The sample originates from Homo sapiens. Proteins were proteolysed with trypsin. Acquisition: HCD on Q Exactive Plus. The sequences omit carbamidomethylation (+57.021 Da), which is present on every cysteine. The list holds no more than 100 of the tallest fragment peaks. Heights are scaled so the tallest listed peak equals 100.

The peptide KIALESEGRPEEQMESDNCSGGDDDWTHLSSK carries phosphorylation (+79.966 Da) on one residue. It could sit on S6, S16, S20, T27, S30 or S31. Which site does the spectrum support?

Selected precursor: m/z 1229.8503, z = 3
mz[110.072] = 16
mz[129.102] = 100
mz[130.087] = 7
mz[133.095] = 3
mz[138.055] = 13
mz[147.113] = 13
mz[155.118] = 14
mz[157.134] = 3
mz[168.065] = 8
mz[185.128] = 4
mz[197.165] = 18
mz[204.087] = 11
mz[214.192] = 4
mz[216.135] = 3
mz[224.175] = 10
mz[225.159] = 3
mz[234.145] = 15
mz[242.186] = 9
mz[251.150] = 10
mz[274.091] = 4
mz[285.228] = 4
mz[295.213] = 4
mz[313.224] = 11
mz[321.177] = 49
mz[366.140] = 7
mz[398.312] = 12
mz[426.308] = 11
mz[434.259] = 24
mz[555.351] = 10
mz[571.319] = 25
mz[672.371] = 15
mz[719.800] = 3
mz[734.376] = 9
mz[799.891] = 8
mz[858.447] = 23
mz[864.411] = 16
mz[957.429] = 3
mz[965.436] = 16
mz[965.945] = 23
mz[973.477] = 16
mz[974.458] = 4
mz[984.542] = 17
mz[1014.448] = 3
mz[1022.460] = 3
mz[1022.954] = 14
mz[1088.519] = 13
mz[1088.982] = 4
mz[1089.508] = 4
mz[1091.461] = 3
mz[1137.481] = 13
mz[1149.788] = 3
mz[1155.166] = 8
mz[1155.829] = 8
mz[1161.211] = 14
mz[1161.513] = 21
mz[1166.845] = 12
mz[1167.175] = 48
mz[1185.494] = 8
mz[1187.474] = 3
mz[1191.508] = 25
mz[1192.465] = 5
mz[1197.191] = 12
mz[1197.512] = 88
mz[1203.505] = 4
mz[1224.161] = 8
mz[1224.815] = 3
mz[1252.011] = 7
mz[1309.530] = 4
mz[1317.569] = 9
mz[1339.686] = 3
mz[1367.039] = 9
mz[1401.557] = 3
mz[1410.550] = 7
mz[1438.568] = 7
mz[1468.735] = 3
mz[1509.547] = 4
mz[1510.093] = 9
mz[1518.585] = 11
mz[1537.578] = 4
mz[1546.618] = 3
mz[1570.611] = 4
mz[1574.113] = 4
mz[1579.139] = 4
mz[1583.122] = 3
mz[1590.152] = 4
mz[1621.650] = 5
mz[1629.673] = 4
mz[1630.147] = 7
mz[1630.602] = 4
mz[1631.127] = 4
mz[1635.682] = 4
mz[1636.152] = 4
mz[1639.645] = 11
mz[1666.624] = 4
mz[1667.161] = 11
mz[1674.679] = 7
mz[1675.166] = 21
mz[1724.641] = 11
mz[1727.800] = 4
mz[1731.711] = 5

Site assignment: S20 (KIALESEGRPEEQMESDNCS[Phospho]GGDDDWTHLSSK). Localization to S20 is in line with b17 2+ at 965.436 and b18 2+ at 1022.460; localization to S16 is not. S20 accounts for y6 at 672.371, y7 at 858.447 and y8 at 973.477, which T27 cannot do. The site that agrees with y3 at 321.177, y4 at 434.259 and y5 at 571.319 is S20 and not S30.

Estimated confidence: almost certain, 98%
What each peak is:
m/z 110.07: Imm-H
m/z 129.10: y1-H2O
m/z 130.09: y1-NH3
m/z 147.11: y1
m/z 214.19: a2
m/z 216.14: y2-H2O
m/z 224.18: b2-H2O
m/z 225.16: b2-NH3
m/z 234.15: y2
m/z 242.19: b2
m/z 285.23: a3
m/z 295.21: b3-H2O
m/z 313.22: b3
m/z 321.18: y3
m/z 398.31: a4
m/z 426.31: b4
m/z 434.26: y4
m/z 555.35: b5
m/z 571.32: y5
m/z 672.37: y6
m/z 734.38: b13 2+
m/z 799.89: b14 2+
m/z 858.45: y7
m/z 864.41: b15 2+
m/z 965.44: b17 2+
m/z 965.95: b17 2+ isotope
m/z 973.48: y8
m/z 984.54: b9
m/z 1022.46: b18 2+
m/z 1088.52: y9
m/z 1197.19: parent-H3PO4 3+
m/z 1224.16: parent-NH3 3+
m/z 1317.57: y12
m/z 1339.69: b12
m/z 1510.09: b27-H3PO4 2+
m/z 1546.62: y14-H3PO4
m/z 1674.68: y30-H3PO4 2+
m/z 1675.17: b29-H2O 2+
m/z 1727.80: b15